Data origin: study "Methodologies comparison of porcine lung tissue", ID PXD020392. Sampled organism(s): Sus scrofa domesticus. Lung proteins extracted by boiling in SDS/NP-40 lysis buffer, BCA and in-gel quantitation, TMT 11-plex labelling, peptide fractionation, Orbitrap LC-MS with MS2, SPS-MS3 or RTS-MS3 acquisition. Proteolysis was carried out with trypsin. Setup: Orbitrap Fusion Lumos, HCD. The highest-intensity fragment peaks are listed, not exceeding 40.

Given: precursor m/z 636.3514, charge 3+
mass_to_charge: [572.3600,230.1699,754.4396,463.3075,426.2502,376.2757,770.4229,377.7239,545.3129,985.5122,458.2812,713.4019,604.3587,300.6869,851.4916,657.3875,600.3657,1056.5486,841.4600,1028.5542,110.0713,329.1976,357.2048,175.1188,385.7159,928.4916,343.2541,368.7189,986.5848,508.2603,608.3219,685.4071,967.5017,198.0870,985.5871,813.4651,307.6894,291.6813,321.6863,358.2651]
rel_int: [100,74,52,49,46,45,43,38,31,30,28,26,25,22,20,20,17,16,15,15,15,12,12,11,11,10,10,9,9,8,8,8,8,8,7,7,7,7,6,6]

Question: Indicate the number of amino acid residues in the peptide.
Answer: The peptide is 16 residues long.

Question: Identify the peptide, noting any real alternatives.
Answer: [TMT6plex]-LDSPAGASGAPPGHSK[TMT6plex] - 99%

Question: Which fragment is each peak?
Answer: 110.0713 immonium H | 230.1699 intact tag | 291.6813 y3-H2O^2 | 300.6869 y3^2 | 329.1976 y4^2 | 343.2541 b1 | 358.2651 y1-H2O | 368.7189 y5-H2O^2 | 376.2757 y1 | 377.7239 y5^2 | 426.2502 y6^2 | 458.2812 b2 | 463.3075 y2 | 545.3129 b3 | 600.3657 y3 | 657.3875 y4 | 685.4071 a5 | 713.4019 b5 | 754.4396 y5 | 770.4229 b6 | 813.4651 a7 | 841.4600 b7 | 851.4916 y6 | 928.4916 b8 | 967.5017 b9-H2O | 985.5122 b9 | 1028.5542 a10 | 1056.5486 b10